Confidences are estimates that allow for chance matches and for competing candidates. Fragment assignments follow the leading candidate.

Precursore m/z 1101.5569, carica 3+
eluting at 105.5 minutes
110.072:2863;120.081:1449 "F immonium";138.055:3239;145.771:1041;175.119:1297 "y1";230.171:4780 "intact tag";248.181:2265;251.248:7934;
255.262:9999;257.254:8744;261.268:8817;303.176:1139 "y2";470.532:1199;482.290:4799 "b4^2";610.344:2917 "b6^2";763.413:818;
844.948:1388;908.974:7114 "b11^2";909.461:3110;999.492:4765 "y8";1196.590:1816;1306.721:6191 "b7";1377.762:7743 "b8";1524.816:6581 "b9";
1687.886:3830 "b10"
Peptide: [+229.1629]-FNK[+229.1629]DQQSAFYEILNM[+15.9949]PNLNEEQR
How sure: strong
Molecular formula: C139[13C]8H226N36[15N]2O46S
Precursor mass error: +1.4 ppm
Cleavages seen: 10 of 22
Protein: Immunoglobulin G-binding protein A (spa, P38507)
Protein positions: 100-122
Neutral mass: 3301.649 Da

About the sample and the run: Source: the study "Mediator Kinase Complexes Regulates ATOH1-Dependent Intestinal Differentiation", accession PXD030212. Sample from Mus musculus. The study asks how the Mediator kinases CDK8 and CDK19 control intestinal secretory cell differentiation. Mouse small intestinal organoids lacking both kinases were compared with wild-type organoids by phospho-proteomics, and Mediator and SWI/SNF interactors were identified by immunoprecipitation (MED1, MED12, ARID1A, IgG controls). The one deposited run is a TMT-multiplexed mix of conditions. Conditions of this sample: material: small intestinal organoids. enzyme=trypsin. The spectra were recorded on Orbitrap Exploris 480.